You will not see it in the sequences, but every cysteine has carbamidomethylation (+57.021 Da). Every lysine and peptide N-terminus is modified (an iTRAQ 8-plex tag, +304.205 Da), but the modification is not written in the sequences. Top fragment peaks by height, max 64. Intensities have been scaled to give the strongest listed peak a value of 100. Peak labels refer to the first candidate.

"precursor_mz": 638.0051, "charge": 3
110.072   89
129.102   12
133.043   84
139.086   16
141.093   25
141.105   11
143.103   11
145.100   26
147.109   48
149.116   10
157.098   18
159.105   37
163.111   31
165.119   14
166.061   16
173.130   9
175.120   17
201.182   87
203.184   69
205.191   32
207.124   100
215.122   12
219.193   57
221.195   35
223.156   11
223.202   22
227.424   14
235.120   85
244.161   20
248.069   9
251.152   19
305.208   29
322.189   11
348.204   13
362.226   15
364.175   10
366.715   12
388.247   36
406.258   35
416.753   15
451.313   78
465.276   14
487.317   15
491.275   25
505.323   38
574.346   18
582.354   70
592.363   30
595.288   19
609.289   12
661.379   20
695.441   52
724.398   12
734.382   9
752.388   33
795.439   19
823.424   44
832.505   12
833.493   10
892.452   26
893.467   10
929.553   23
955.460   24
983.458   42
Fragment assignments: 110.072 -> imm. H, 133.043 -> imm. C(cam), 348.204 -> PHL internal, 406.258 -> b(1), 416.753 -> y(4)^2, 451.313 -> y(1), 465.276 -> y(5)^2, 487.317 -> b(2)-H2O, 505.323 -> b(2), 574.346 -> b(3)-H2O, 582.354 -> y(2), 592.363 -> b(3), 609.289 -> b(8)^2, 695.441 -> y(3), 724.398 -> a(4), 734.382 -> b(4)-H2O, 752.388 -> b(4), 823.424 -> b(5), 832.505 -> y(4), 929.553 -> y(5), 955.460 -> a(6), 983.458 -> b(6)
Ranked matches: {"TVSCACPHLMK": "confident"}
Precursor error: -2.9 ppm; Intensity explained: 41%; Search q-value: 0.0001; Measured neutral mass: 1910.993 Da; Order taken from the database: none

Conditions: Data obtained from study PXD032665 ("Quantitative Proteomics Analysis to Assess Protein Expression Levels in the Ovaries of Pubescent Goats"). Taxon: Capra hircus. Experimental condition: strain: Anhui white goat; material: ovary; itraq mix: prepubertal and pubertal ovaries. Proteins were proteolysed with trypsin. Measured on Q Exactive HF.